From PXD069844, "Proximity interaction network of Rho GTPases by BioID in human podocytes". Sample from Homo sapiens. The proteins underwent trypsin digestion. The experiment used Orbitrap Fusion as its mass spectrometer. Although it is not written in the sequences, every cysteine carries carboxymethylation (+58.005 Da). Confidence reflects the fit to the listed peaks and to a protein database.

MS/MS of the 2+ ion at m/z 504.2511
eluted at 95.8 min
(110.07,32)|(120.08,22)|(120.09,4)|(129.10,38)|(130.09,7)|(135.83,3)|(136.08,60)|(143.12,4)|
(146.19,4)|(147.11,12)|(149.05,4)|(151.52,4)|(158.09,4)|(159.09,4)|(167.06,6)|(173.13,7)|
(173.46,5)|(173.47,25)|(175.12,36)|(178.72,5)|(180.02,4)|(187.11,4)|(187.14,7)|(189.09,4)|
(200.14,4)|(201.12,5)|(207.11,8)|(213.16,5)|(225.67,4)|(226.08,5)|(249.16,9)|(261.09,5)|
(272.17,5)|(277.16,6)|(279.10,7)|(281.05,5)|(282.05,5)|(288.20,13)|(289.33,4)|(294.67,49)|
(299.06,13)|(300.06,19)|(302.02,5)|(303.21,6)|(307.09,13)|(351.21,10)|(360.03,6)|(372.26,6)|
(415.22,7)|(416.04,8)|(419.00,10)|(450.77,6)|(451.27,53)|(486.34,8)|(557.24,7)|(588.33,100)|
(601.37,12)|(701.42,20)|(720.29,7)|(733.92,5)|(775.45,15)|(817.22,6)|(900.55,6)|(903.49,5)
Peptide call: (+27.99)-DYLHYIR
Assignment confidence: favoured
Other contenders: n/a
Marked peaks: immonium H = 110.07, immonium Y = 136.08, y1-NH3 = 158.09, y1 = 175.12, internal YL-CO = 249.16, internal YL = 277.16, a2 = 279.10, y2 = 288.20, y4 2+ = 294.67, b2 = 307.09, y5 2+ = 351.21, y3 = 451.27, b4 = 557.24, y4 = 588.33, y5 = 701.42, b5 = 720.29